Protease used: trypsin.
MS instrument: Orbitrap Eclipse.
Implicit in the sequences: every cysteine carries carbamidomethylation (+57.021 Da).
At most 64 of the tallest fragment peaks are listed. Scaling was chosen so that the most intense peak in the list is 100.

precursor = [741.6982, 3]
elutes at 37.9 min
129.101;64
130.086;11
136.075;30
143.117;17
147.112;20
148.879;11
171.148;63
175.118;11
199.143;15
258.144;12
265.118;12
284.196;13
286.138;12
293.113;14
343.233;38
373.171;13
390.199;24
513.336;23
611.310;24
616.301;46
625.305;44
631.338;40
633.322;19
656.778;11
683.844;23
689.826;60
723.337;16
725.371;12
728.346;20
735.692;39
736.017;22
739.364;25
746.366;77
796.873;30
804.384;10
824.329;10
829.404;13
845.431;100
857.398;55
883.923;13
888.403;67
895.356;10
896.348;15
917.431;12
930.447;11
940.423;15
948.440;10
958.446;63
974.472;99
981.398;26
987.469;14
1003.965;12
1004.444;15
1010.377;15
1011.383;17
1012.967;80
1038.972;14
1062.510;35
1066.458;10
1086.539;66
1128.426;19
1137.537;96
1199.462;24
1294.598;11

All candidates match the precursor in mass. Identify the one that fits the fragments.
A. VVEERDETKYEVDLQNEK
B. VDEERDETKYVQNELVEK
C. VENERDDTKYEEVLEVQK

A = VVEERDETKYEVDLQNEK. Totals of matched b and y ions: 24 for A, 4 for B and 3 for C.

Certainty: near certain
Peak annotations: 845.431 (y7), 974.472 (y8), 1137.537 (y9), 1012.967 (y16^2), 746.366 (y6), 1086.539 (b9), 129.101 (y1-H2O), 958.446 (b8), 171.148 (a2), 689.826 (b11^2), 857.398 (b7), 616.301 (b10-H2O^2), 625.305 (b10^2), 631.338 (y5), 735.692 (p-H2O^3), 1062.510 (y17^2), 136.075 (Y immonium), 796.873 (b13^2), 739.364 (b12^2), 390.199 (y3), 683.844 (y11^2), 736.017 (p-NH3^3), 728.346 (b6), 147.112 (y1), 633.322 (y10^2), 199.143 (b2), 940.423 (b8-H2O), 1004.444 (y16-NH3^2), 1038.972 (b17^2), 293.113 (YE internal), 829.404 (a7), 373.171 (y3-NH3), 883.923 (y14^2), 1003.965 (y16-H2O^2), 265.118 (YE-CO internal), 258.144 (y2-H2O), 917.431 (b15^2), 130.086 (y1-NH3), 930.447 (a8), 948.440 (y15^2)